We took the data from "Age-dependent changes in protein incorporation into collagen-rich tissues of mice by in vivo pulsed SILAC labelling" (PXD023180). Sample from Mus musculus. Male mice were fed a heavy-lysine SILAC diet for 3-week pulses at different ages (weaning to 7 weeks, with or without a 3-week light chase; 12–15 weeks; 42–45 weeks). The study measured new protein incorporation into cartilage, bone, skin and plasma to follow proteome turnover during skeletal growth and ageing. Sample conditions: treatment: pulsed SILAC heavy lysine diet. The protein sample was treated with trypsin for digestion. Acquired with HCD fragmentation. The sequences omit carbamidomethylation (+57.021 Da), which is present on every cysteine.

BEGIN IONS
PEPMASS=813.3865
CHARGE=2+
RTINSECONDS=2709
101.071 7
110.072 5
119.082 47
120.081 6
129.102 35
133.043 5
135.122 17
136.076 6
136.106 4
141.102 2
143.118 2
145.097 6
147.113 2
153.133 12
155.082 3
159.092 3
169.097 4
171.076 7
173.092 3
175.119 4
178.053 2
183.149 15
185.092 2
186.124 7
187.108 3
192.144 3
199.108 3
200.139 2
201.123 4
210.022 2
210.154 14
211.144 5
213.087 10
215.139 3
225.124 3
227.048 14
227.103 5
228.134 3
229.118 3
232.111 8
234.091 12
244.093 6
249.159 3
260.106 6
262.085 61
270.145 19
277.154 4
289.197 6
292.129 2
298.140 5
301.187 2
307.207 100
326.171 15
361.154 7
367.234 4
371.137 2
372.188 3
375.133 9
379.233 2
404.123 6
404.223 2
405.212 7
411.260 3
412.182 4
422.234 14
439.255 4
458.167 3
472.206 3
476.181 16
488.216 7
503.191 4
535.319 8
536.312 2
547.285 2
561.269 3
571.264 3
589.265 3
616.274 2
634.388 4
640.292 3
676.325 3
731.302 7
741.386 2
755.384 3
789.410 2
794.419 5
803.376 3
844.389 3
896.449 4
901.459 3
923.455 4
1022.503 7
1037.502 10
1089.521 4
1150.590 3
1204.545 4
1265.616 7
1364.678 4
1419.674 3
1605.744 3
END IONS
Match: TCVDINECVLDPGK[Label:13C(6)]
How sure: very strong, 99%
Mods: a heavy SILAC label on K14
Molecular formula: C60[13C]6H110N18O25S2
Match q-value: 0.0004
Protein match: Fibrillin-1 (Fbn1, Q61554)
Fragment ions:
m/z 133.043: immonium C(cam)
m/z 135.122: y1-H2O
m/z 136.106: y1-NH3
m/z 153.133: y1
m/z 155.082: PG internal
m/z 185.092: DP-CO internal
m/z 192.144: y2-H2O
m/z 200.139: IN-CO internal
m/z 201.123: DI-CO internal
m/z 210.154: y2
m/z 213.087: DP internal
m/z 228.134: IN internal
m/z 229.118: DI internal
m/z 232.111: CV-CO internal
m/z 234.091: a2
m/z 244.093: NE internal
m/z 260.106: CV internal
m/z 262.085: b2
m/z 289.197: y3-H2O
m/z 307.207: y3
m/z 326.171: LDP internal
m/z 361.154: b3
m/z 375.133: CVD internal
m/z 404.123: NEC internal
m/z 404.223: y4-H2O
m/z 405.212: y4-NH3
m/z 422.234: y4
m/z 458.167: b4-H2O
m/z 472.206: DINE internal
m/z 476.181: b4
m/z 488.216: CVDI internal
m/z 503.191: NECV internal
m/z 535.319: y5
m/z 561.269: a5
m/z 589.265: b5
m/z 634.388: y6
m/z 794.419: y7
m/z 923.455: y8
m/z 1037.502: y9
m/z 1150.590: y10
m/z 1265.616: y11
m/z 1364.678: y12